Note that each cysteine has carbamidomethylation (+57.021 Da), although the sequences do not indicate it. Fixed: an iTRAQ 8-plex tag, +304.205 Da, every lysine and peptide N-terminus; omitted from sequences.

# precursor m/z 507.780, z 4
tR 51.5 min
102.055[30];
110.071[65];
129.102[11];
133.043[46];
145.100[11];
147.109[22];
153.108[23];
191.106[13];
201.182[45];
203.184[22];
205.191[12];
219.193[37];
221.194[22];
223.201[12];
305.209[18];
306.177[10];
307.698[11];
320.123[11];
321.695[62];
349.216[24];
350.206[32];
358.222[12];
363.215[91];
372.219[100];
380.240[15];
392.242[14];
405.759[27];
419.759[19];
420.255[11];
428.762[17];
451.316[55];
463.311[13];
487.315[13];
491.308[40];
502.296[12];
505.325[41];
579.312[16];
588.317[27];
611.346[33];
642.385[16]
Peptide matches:
  SLHTLFGDELCK [almost certain]
Modified residues: only the fixed ones
Elemental formula: C76[13C]14H146N22[15N]2O26S
Calculated mass: 2027.0971 Da
Matched intensity: 63%
Neutral mass: 2027.091 Da
Fragment assignments:
y1: 451.316
y2: 611.346
y2²⁺: 306.177
b1: 392.242
b2: 505.325
b3: 642.385
b3²⁺: 321.695
b4²⁺: 372.219
b5²⁺: 428.762
b6²⁺: 502.296
b8²⁺: 588.317
b2-H2O: 487.315
b4-H2O²⁺: 363.215
b5-H2O²⁺: 419.759
b8-H2O²⁺: 579.312
int(FGD): 320.123
Imm-E: 102.055
Imm-H: 110.071
Imm-C(cam): 133.043
intact tag: 305.209

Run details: The sample was taken from Capra hircus. Sample conditions: strain: Anhui white goat; material: ovary; itraq mix: prepubertal and pubertal ovaries. Protein digestion was performed with trypsin. Spectra from Q Exactive HF.